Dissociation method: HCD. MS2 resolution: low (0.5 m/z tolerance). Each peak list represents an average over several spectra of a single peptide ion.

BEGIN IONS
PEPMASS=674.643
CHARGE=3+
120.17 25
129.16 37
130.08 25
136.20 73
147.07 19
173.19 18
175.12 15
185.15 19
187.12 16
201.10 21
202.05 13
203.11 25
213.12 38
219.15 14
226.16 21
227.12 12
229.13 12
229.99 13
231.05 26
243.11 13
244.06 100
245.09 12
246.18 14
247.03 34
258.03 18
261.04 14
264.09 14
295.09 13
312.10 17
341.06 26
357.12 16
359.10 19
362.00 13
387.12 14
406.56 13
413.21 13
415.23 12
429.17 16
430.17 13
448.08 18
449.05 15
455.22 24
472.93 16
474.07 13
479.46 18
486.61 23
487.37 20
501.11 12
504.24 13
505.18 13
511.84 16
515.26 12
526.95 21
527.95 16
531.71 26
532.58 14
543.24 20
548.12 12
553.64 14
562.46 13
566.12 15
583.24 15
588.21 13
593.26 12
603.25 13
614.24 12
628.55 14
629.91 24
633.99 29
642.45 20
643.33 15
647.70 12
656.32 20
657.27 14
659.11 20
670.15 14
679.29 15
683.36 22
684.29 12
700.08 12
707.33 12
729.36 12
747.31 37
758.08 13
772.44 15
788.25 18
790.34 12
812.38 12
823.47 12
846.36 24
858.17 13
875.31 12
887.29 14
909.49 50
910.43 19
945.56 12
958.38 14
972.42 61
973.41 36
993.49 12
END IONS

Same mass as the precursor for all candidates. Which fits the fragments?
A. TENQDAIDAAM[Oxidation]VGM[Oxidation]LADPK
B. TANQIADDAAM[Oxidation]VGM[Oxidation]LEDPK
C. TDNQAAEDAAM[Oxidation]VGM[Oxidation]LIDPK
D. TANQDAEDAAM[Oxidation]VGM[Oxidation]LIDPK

A, namely TENQDAIDAAM[Oxidation]VGM[Oxidation]LADPK.

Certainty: confident
Peak labels: 129.16 y1-H2O, 147.07 y1, 213.12 b2-H2O, 231.05 b2, 244.06 y2, 359.10 y3, 515.26 b10 2+, 543.24 y5, 588.21 b5, 659.11 b6, 747.31 y7, 772.44 b7, 846.36 y8, 887.29 b8, 958.38 b9, 993.49 y9